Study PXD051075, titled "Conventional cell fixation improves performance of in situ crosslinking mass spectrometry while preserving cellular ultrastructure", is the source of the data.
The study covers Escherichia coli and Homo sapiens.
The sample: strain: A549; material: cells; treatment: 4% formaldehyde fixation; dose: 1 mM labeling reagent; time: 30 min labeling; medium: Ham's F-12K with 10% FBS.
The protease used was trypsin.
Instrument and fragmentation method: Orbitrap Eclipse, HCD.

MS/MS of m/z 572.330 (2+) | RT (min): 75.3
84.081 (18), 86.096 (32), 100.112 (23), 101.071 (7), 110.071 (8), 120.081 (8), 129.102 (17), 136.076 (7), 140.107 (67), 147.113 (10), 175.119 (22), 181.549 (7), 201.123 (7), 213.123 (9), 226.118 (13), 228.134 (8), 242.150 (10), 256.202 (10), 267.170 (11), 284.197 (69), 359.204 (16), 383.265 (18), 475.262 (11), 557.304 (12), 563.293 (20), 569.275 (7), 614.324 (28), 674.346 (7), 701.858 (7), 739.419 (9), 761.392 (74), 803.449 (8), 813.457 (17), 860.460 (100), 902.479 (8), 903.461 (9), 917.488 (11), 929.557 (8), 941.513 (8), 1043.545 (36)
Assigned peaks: 175.119 [y1], 557.304 [y5], 614.324 [y6], 761.392 [y7], 860.460 [y8], 284.197 [b2], 383.265 [b3], 267.170 [b2-NH3], 256.202 [a2], 120.081 [Imm-F]
ID: VK[+56.0262]VFGPGVER
Reliability: very likely, 90%
Runners-up: n/a
Mods: propionylation on K2
Molecular formula: C53H86N14O14
Calculated mass: 1142.6448 Da
Backbone bonds with an ion: 5 of 9
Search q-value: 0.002
Precursor neutral mass: 1142.645 Da
Residues whose order the peaks leave open: V1-K2, P6-E9